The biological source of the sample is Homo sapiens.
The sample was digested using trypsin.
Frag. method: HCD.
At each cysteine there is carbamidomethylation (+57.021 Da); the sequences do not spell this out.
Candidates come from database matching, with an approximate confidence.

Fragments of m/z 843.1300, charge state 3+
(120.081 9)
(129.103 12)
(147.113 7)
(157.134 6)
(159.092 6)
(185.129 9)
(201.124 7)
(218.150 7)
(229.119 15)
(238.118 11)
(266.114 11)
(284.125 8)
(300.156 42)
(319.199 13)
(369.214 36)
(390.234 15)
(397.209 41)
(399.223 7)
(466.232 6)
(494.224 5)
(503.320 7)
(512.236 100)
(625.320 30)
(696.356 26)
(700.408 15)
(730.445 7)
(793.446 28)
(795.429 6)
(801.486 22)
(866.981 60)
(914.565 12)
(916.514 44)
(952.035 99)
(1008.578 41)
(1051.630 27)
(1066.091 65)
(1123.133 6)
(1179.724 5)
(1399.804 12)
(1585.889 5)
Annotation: 120.081 immonium F | 129.103 y1-H2O | 147.113 y1 | 157.134 internal AL-CO | 159.092 immonium W | 185.129 internal AL | 201.124 y2-NH3 | 218.150 y2 | 229.119 internal LD | 266.114 b3-H2O | 284.125 b3 | 300.156 internal ALD | 319.199 y3 | 369.214 a4 | 390.234 y4 | 397.209 b4 | 399.223 internal DIAV | 494.224 b5-H2O | 503.320 y5 | 512.236 b5 | 625.320 b6 | 696.356 b7 | 700.408 y13^2+ | 730.445 y7 | 793.446 y14^2+ | 795.429 b8 | 801.486 y8 | 866.981 y15^2+ | 914.565 y9 | 916.514 y16^2+ | 952.035 y17^2+ | 1008.578 y18^2+ | 1051.630 y10 | 1066.091 y19^2+ | 1179.724 y11 | 1399.804 y13 | 1585.889 y14
Peptide candidates:
  (pyro)-QTALDIAVFWGYKHIANLLATAK 99%
Chemical formula: C120H183N29O31
Mass error: +1.9 ppm
Share of listed intensity explained: 97%
Neutral mass: 2526.368 Da
Order not shown by the fragments: Q1-A3, G11-Y12, N17-L18